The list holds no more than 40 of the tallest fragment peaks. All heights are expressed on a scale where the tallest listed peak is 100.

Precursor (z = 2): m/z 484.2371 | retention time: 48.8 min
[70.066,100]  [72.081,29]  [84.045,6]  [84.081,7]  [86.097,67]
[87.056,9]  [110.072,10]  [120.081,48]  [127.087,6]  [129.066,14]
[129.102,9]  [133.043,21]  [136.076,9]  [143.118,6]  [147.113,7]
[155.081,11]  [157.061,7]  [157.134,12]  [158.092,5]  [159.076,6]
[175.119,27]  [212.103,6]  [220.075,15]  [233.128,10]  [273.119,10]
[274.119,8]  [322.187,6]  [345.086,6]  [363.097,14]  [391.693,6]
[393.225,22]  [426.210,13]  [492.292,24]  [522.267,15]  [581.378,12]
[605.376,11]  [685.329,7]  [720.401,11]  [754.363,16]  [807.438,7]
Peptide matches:
#1 C[+57.0215]SDIVFAR, probability 99%
Molecular formula: C41H66N12O13S
Calculated monoisotopic mass: 966.4593 Da
Precursor mass error: +0.4 ppm
Matched intensity: 48%
Bond coverage: 6 of 7
Protein: Programmed cell death 6-interacting protein (pdcd6ip, A0A8P4KID1)
Organism: Dicentrarchus labrax
Stretches of unproven order: F6-A7
Fragment annotation:
[70.066,100] [?]  [72.081,29] [immonium V]  [84.045,6] [?]  [84.081,7] [?]  [86.097,67] [immonium L/I]
[87.056,9] [?]  [110.072,10] [?]  [120.081,48] [immonium F]  [127.087,6] [?]  [129.066,14] [?]
[129.102,9] [?]  [133.043,21] [a1]  [136.076,9] [?]  [143.118,6] [?]  [147.113,7] [?]
[155.081,11] [?]  [157.061,7] [?]  [157.134,12] [?]  [158.092,5] [y1-NH3]  [159.076,6] [?]
[175.119,27] [y1]  [212.103,6] [?]  [220.075,15] [a2]  [233.128,10] [?]  [273.119,10] [?]
[274.119,8] [?]  [322.187,6] [?]  [345.086,6] [b3-H2O]  [363.097,14] [b3]  [391.693,6] [?]
[393.225,22] [y3]  [426.210,13] [?]  [492.292,24] [y4]  [522.267,15] [?]  [581.378,12] [?]
[605.376,11] [y5]  [685.329,7] [?]  [720.401,11] [y6]  [754.363,16] [?]  [807.438,7] [y7]

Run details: This one is from Dicentrarchus labrax. The sample: material: liver; time: 85 days of feeding. Protein cleavage by trypsin. Data were collected on Q Exactive.